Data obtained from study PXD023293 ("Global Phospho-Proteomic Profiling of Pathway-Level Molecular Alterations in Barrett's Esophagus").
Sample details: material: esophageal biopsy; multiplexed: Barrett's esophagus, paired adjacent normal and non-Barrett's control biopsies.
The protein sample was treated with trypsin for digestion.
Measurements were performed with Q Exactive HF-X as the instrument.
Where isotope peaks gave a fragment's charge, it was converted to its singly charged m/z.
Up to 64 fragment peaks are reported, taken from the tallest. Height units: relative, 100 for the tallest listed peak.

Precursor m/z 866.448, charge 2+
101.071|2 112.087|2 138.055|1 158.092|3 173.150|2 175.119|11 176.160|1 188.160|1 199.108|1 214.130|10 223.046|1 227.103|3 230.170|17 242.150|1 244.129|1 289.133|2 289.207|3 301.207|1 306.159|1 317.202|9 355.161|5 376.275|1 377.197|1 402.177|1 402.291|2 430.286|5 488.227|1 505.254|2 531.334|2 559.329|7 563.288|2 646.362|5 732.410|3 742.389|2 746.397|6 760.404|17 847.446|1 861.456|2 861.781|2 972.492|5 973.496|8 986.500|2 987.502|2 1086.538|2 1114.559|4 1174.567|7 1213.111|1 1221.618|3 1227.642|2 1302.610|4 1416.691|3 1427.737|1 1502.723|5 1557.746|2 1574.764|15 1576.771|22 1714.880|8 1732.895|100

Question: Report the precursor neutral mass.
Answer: Result 1730.881 Da; calc: (m/z − 1.00728) × 2.

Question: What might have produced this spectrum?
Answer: [TMT6plex]-SLESNPEQLQAMR [0.99]

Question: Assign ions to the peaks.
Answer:
ion	m/z
immonium Q	101.07
immonium R-NH3	112.09
y1-NH3+	158.09
y1+	175.12
whole tag	230.17
y2-NH3+	289.13
a1+	289.21
y2+	306.16
b1+	317.20
internal PEQ	355.16
y3+	377.20
a2+	402.29
b2+	430.29
y4-NH3+	488.23
y4+	505.25
a3+	531.33
b3+	559.33
b4+	646.36
a5+	732.41
b5-H2O+	742.39
y6+	746.40
b5+	760.40
y8+	972.49
b7+	986.50
y9+	1086.54
b8+	1114.56
b9+	1227.64
y11+	1302.61

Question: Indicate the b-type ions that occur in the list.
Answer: b1, b2, b3, b4, b5, b7, b8 and b9.

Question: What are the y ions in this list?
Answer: y1, y2, y3, y4, y6, y8, y9 and y11.